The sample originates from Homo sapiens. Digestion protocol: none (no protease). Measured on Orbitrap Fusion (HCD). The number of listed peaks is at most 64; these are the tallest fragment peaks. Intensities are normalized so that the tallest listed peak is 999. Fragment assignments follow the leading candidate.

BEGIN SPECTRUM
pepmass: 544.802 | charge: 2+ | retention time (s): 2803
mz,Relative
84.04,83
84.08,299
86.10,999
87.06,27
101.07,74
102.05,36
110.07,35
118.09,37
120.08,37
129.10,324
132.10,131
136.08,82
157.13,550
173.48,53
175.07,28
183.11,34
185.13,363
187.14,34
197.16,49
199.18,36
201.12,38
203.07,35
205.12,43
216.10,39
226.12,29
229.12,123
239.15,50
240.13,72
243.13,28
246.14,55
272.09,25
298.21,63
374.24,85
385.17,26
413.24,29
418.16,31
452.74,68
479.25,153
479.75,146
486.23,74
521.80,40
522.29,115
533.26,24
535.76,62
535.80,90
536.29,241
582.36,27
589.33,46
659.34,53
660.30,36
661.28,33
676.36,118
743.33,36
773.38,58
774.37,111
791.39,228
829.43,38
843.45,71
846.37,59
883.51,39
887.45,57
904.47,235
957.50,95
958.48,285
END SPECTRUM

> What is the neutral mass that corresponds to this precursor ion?
(m/z − 1.00728) × 2 = 1087.589 Da.

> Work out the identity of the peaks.
y1 132.10
y2 246.14
y3 374.24
y5 589.33
y6 676.36
y7 791.39
y8 904.47
y8++ 452.74
b2 185.13
b3 298.21
b4 413.24
b8 843.45
b9 957.50
b9++ 479.25
y2-NH3 229.12
y6-NH3 659.34
y7-H2O 773.38
y7-NH3 774.37
y8-NH3 887.45
a2 157.13
precursor-H2O++ 535.80
precursor-NH3++ 536.29
internal SS 175.07
internal DS 203.07
internal SQ 216.10
internal DSSQ 418.16
imm(Q-NH3) 84.04
imm(K-NH3) 84.08
imm(L/I) 86.10
imm(N) 87.06
imm(Q) 101.07

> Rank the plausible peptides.
- ALLDSSQKNL, 99%

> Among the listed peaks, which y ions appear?
y1, y2, y3, y5, y6, y7 and y8.